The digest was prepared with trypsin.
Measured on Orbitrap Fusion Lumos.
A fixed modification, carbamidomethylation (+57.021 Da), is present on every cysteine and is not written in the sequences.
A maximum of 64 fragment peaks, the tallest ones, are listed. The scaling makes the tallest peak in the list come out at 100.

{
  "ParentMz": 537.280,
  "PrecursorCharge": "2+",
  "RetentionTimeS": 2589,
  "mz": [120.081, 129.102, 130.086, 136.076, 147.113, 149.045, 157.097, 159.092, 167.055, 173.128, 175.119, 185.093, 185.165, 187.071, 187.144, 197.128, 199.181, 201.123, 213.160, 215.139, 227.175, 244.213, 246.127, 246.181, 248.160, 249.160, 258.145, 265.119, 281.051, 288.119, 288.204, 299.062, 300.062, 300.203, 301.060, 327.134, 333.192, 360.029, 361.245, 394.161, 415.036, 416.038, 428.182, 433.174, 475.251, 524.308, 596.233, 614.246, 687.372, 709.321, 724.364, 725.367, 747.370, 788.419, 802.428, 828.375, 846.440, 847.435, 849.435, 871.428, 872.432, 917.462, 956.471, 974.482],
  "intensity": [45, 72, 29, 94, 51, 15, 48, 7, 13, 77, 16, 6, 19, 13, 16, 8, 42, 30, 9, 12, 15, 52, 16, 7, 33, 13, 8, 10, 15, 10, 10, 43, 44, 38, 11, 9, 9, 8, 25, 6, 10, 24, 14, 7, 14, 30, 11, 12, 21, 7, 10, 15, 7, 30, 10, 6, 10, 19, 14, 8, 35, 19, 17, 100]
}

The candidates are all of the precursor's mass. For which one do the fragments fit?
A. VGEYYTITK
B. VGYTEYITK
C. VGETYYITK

C fits best.

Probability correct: 0.99
Interpreted peaks:
974.48 → y8
136.08 → immonium Y
129.10 → a2
147.11 → y1
157.10 → b2
248.16 → y2
788.42 → y6
524.31 → y4
130.09 → y1-NH3
361.25 → y3
687.37 → y5
917.46 → y7
956.47 → y8-H2O
428.18 → internal TYY
288.12 → internal GET
258.15 → a3
394.16 → internal ETY